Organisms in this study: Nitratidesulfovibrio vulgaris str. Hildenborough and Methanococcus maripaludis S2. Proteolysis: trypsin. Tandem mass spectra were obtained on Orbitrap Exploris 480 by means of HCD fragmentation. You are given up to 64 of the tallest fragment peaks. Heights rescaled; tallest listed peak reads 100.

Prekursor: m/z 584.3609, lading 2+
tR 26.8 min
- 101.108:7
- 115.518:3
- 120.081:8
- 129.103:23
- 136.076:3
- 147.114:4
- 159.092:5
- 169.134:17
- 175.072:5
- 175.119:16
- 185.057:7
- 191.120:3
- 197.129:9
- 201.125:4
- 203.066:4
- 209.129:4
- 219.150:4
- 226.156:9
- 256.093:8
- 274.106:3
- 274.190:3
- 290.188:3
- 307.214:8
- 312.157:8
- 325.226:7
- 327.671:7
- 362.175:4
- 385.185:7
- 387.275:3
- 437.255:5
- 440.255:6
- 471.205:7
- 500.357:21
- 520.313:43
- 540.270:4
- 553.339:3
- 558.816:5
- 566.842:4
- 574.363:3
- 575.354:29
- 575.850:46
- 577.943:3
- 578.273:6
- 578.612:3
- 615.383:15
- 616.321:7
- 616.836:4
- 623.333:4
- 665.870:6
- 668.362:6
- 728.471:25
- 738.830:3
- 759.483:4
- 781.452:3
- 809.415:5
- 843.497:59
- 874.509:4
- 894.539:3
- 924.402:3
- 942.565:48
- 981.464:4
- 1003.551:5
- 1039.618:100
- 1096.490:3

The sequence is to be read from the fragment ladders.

The precursor has m/z 584.3609 and charge 2+, which gives a neutral mass of 1166.707 Da.

y series, reading in from the C-terminus, initial value water plus a proton (19.018):
y1 175.119: +156.101 = R
y2 274.190: +99.071 = V
y3 387.275: +113.085 = L/I
y4 500.357: +113.082 = L/I
y5 615.383: +115.026 = D
y6 728.471: +113.088 = L/I
y7 843.497: +115.026 = D
y8 942.565: +99.068 = V
y9 1039.618: +97.053 = P
The last y ion falls 128.10 short of MH+, which corresponds to K

The b ladder begins at 1.007 (a proton) and is read from the N-terminus:
b2 226.156: +225.149 = possibly K + P
b3 325.226: +99.070 = V
b4 440.255: +115.029 = D
b5 553.339: +113.084 = L/I
b6 668.362: +115.023 = D
b7 781.452: +113.090 = L/I
b8 894.539: +113.087 = L/I
Interval from the last b ion to the full peptide (MH+ less H2O): 255.16 = possibly R + V

Result: KPVDIDILVR, 1166.702 Da (calculated). The masses do not tell L from I, so that choice is not read from the ladders.

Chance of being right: 0.99
Assignments: 101.108 -> a1; 169.134 -> int PV-CO; 175.119 -> y1; 197.129 -> int PV; 209.129 -> b2-NH3; 226.156 -> b2; 274.190 -> y2; 307.214 -> b3-H2O; 312.157 -> int PVD; 325.226 -> b3; 387.275 -> y3; 440.255 -> b4; 500.357 -> y4; 520.313 -> y9^2; 540.270 -> int PVDID; 553.339 -> b5; 575.354 -> p-H2O^2; 575.850 -> p-NH3^2; 615.383 -> y5; 668.362 -> b6; 728.471 -> y6; 781.452 -> b7; 843.497 -> y7; 894.539 -> b8; 942.565 -> y8; 1039.618 -> y9
Probable second peptide in the scan: ERRPDDGDWWYVR [z=3] - 437.255 -> y3; 623.333 -> y4; 809.415 -> y5; 981.464 -> y7; 1096.490 -> y8